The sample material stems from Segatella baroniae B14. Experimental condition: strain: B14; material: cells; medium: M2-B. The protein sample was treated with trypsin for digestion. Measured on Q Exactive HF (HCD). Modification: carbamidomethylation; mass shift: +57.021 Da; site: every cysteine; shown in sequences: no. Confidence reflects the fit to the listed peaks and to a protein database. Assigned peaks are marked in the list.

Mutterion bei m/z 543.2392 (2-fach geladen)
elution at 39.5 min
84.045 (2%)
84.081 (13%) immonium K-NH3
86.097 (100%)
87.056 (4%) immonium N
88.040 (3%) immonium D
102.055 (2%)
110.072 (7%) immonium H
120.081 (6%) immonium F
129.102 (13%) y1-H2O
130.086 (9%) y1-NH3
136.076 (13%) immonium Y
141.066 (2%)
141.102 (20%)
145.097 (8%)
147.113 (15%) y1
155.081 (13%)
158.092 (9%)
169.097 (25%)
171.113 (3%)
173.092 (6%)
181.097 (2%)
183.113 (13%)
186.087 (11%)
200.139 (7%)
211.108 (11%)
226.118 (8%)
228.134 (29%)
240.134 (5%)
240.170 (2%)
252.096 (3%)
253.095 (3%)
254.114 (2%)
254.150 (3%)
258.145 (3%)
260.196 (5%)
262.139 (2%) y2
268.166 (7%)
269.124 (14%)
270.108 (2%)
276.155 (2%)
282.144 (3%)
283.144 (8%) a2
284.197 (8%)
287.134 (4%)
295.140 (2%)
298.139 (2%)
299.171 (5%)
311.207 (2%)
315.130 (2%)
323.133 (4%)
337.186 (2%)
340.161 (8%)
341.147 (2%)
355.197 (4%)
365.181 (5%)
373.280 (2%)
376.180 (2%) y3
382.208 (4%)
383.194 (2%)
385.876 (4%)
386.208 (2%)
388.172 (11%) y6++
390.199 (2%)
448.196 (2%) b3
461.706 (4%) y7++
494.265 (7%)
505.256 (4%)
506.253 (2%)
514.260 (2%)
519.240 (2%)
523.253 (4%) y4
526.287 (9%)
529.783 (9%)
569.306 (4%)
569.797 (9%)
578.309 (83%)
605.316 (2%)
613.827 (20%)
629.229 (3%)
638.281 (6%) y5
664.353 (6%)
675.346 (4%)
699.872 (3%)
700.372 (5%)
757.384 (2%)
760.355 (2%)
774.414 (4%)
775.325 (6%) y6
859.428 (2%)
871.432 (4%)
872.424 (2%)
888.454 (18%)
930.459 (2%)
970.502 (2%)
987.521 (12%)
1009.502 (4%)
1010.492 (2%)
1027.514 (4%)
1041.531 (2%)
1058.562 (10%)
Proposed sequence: YFHDFNDK [90%]
Mods: none
Monoisotopic mass: 1084.4614 Da
Mass error: +2.2 ppm
Bond coverage: 7 of 7
Source protein: Outer membrane protein (PBR_0332, D8DXY3)
Residues: 527-534
Stretches of unproven order: none